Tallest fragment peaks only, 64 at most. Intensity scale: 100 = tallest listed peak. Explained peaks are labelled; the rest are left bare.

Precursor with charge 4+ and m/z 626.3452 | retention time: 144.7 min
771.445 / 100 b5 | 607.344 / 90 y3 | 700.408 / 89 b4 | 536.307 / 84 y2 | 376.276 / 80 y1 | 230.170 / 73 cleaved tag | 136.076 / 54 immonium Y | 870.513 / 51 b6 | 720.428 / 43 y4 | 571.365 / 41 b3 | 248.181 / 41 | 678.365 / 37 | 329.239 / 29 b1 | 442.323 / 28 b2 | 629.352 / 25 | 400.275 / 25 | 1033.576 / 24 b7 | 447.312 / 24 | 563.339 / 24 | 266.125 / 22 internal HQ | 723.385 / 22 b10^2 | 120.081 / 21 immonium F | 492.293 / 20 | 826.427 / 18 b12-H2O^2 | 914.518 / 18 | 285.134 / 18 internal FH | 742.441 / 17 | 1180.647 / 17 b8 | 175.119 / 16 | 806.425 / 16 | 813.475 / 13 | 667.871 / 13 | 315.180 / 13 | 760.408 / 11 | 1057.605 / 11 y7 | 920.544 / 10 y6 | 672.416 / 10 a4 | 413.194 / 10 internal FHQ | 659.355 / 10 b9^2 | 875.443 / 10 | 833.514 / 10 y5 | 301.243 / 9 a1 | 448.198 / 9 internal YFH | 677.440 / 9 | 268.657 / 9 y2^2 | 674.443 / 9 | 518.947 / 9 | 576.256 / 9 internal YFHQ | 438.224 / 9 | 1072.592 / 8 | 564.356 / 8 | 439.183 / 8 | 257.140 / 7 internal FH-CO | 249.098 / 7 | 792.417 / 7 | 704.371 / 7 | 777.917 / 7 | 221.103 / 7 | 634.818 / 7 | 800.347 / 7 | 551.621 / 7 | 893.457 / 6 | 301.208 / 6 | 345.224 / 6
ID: (+229.16)-VIEEAVYFHQHSILAC(+57.02)K(+229.16) (0.99)
Modifications: a TMT 6/10/11-plex tag on the N-terminus, carbamidomethylation on C16 and a TMT 6/10/11-plex tag on K17
Molecular formula: C109[13C]8H182N26[15N]2O30S
Theoretical neutral mass: 2501.3506 Da
Error: +0.4 ppm
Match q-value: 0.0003
Organism: Homo sapiens
Neutral mass: 2501.352 Da
Residues whose order the peaks leave open: none

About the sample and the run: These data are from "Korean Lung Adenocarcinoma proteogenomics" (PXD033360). The sample derives from Homo sapiens. Experimental condition: material: lung tissue; clinical group: never-smoker lung adenocarcinoma without EGFR or ALK alteration; extract: tryptic peptides, high-pH reversed-phase fraction, global proteome; fraction: 6. The protease used was trypsin. The instrument in this experiment was Q Exactive; ions were fragmented by HCD.